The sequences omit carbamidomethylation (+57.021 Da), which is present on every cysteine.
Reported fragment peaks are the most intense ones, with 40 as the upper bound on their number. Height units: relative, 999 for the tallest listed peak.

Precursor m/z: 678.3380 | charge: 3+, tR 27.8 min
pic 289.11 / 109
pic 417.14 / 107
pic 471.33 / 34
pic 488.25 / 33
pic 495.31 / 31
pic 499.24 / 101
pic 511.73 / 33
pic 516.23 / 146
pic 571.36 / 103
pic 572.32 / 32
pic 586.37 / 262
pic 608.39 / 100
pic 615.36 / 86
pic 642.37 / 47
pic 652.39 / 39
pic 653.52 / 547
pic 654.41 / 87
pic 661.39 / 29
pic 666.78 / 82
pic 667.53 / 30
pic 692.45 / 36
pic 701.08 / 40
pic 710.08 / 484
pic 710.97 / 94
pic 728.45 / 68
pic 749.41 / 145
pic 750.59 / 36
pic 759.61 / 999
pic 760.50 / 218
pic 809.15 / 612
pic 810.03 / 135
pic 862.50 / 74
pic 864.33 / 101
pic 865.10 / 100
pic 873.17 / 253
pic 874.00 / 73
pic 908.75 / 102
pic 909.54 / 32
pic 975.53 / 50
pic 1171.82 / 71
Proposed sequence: CGAQVVLPADADGHAPGLER, probability 0.99
Modifications: only the fixed ones | Error: +6.2 ppm | Share of listed intensity explained: 68% | Bond coverage: 9 of 19 | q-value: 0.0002
Marked peaks: 759.61 -> y15^2 | 809.15 -> y16^2 or b17^2 | 653.52 -> y13^2 | 710.08 -> y14^2 | 873.17 -> y17^2 | 516.23 -> b5 | 289.11 -> b3 | 417.14 -> b4 | 571.36 -> y5 | 908.75 -> y18^2 | 499.24 -> b5-NH3 | 615.36 -> b6 | 728.45 -> b7 | 642.37 -> y6 | 701.08 -> y14-H2O^2 | 488.25 -> a5 | 511.73 -> y10^2 | 572.32 -> y5 isotope

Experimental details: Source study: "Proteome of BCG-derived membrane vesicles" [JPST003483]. Source organism: Mycobacterium tuberculosis variant bovis BCG. Recorded for this sample: strain: BCG; material: membrane vesicles; extract: SDS-PAGE in-gel tryptic digest. Proteins were subjected to digestion with trypsin. The peptides were measured on LTQ Orbitrap Velos Pro. Low-resolution MS/MS; allow 0.5 m/z on fragment masses.